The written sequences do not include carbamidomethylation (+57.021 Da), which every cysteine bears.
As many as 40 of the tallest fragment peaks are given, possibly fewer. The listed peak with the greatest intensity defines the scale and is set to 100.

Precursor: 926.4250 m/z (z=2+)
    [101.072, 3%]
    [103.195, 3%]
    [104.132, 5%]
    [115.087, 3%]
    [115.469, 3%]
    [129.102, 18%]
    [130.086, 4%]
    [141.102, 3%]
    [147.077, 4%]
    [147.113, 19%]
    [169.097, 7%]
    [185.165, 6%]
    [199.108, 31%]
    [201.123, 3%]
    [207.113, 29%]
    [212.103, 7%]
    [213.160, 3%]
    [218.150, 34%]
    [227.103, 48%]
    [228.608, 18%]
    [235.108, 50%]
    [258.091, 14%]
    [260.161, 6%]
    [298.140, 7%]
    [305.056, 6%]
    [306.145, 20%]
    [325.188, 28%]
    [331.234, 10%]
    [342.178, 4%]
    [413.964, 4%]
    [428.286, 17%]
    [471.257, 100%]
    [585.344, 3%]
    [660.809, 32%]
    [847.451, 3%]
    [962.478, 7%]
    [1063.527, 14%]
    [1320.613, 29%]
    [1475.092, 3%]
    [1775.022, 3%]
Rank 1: SFAPEPCTDNSDSLIAK
Match confidence: 99%
Chemical formula: C78H122N20O30S; Precursor error: -0.1 ppm; Bonds covered: 9 of 16; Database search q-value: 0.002; Source protein: A-kinase anchor protein 8 (Akap8, Q9DBR0); Protein's organism: Mus musculus; Observed mass: 1850.835 Da
Annotation: 129.10: y1-H2O; 130.09: y1-NH3; 141.10: internal AP-CO; 147.11: y1; 169.10: internal AP; 199.11: internal PE-CO; 201.12: y2-NH3; 207.11: a2; 218.15: y2; 227.10: internal PE; 235.11: b2; 258.09: internal PC; 298.14: internal APE; 306.15: b3; 331.23: y3; 660.81: y12++; 847.45: y8; 962.48: y9; 1063.53: y10; 1320.61: y12

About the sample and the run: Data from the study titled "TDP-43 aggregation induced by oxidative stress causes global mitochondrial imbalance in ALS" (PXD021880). The sample analysed here came from Mus musculus. Cleavage enzyme: trypsin. Measurements were performed with Q Exactive HF as the instrument. Peaks come from MaxQuant's processed lists, in which most multiply charged fragments are given as 1+.